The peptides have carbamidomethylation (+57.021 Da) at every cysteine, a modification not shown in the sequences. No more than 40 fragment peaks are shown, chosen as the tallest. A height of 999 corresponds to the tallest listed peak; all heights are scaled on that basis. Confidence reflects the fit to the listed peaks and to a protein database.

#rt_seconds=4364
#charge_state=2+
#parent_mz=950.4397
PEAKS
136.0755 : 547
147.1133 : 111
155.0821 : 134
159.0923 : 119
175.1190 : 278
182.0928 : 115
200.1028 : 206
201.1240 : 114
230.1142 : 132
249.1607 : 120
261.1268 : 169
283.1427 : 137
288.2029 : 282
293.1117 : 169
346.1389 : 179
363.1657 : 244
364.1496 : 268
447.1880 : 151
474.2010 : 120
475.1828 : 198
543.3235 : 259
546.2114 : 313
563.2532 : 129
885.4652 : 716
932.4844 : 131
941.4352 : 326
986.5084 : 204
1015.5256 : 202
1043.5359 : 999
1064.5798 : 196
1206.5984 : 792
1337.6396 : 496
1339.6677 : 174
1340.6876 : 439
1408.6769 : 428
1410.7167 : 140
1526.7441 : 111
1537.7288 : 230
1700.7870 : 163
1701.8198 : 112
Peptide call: QAYEAMYGTPLEEELR
Confidence: very high
Modified residues: none | Theoretical neutral mass: 1898.8720 Da | Precursor mass error: -3.8 ppm | Backbone bonds with an ion: 10 of 15 | Precursor neutral mass: 1898.865 Da | Order not fixed by the main ion series: Q1-A2, P10-E14
Assigned peaks:
ion	m/z
Imm-Y	136.0755
y1	175.1190
b2-H2O	182.0928
b2	200.1028
y2	288.2029
internal-YE	293.1117
b3-NH3	346.1389
b3	363.1657
internal-AYE	364.1496
b4-H2O	474.2010
b4-NH3	475.1828
y7	885.4652
p-H2O++	941.4352
y8	986.5084
y9	1043.5359
y10	1206.5984
y11	1337.6396
y12	1408.6769
y13	1537.7288
y14	1700.7870

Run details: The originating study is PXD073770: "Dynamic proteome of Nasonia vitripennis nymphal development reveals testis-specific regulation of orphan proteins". In terms of species, the sample is from Nasonia vitripennis. Digestion: trypsin. These spectra were measured on Q Exactive HF.